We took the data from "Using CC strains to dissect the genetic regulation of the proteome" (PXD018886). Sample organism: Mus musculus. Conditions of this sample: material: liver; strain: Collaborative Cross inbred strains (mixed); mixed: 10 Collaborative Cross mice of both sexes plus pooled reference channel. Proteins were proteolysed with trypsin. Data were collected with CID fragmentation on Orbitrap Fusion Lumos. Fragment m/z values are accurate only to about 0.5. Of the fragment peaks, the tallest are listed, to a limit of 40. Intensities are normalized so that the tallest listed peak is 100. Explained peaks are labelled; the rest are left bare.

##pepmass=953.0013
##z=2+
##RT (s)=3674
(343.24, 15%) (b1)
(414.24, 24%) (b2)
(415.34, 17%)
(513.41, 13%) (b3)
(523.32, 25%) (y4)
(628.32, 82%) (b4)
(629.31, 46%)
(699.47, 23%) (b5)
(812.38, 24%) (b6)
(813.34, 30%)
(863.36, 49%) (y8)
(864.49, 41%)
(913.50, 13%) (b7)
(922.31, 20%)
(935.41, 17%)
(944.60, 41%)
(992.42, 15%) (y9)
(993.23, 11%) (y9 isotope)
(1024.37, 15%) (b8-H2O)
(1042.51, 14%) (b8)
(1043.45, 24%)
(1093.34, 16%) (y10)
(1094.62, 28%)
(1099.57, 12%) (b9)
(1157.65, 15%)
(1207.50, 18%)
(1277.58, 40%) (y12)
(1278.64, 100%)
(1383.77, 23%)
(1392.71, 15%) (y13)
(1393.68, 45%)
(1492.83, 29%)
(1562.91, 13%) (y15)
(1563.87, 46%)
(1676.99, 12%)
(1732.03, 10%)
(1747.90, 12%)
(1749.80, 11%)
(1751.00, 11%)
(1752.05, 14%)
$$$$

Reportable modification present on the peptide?
Yes, the peptide has a TMT 6/10/11-plex tag on the N-terminus.

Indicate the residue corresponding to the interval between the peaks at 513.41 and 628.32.
The spacing comes out at 114.91. That corresponds to aspartate (D), residue mass 115.03.

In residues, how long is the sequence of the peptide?
Number of residues: 16.

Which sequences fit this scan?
{"[TMT6plex]-LAVDALTEGGPEAYNR": "confident, 99%"}

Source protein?
Protein FAM83H (Fam83h, Q148V8), residues 30 to 45.

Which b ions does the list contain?
b1, b2, b3, b4, b5, b6, b7, b8 and b9.